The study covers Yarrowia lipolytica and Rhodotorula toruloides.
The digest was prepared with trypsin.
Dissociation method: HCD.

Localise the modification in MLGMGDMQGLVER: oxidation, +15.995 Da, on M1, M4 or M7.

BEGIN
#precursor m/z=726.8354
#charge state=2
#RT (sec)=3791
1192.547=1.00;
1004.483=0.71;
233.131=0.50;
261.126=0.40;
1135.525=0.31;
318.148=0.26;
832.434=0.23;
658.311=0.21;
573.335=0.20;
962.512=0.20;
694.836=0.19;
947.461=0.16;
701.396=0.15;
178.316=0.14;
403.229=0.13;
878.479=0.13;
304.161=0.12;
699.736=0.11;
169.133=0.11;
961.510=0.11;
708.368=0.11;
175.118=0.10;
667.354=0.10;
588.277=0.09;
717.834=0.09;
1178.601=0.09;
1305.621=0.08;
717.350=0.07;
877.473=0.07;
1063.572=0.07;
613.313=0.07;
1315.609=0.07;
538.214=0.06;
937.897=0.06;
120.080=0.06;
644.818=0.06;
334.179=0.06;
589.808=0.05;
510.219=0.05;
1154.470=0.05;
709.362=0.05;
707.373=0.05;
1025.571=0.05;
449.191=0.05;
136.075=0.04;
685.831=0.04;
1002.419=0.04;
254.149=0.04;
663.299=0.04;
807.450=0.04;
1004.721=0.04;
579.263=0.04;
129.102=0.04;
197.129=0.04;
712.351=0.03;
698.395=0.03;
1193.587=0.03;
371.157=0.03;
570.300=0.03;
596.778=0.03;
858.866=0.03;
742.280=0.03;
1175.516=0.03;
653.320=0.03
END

The modification is placed on M1, which gives M(ox)LGMGDMQGLVER. M1 fits b2 at 261.126, y10 at 1135.525 and y11 at 1192.547; the alternative, M4, fails to. Supporting ion data: b2 at 261.126, y9 at 1004.483 and y11 at 1192.547. Fit: M1, not M7.

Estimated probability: 99%
Fragment assignments: 175.118 is y1, 304.161 is y2, 403.229 is y3, 573.335 is y5, 701.396 is y6, 832.434 is y7, 947.461 is y8, 1004.483 is y9, 1135.525 is y10, 1192.547 is y11, 596.778 is y11++, 1305.621 is y12, 653.320 is y12++, 261.126 is b2, 318.148 is b3, 449.191 is b4, 1175.516 is y11-NH3, 197.129 is b2-CH4SO, 254.149 is b3-CH4SO, 233.131 is a2, 694.836 is precursor-CH4SO++, 717.834 is precursor-H2O++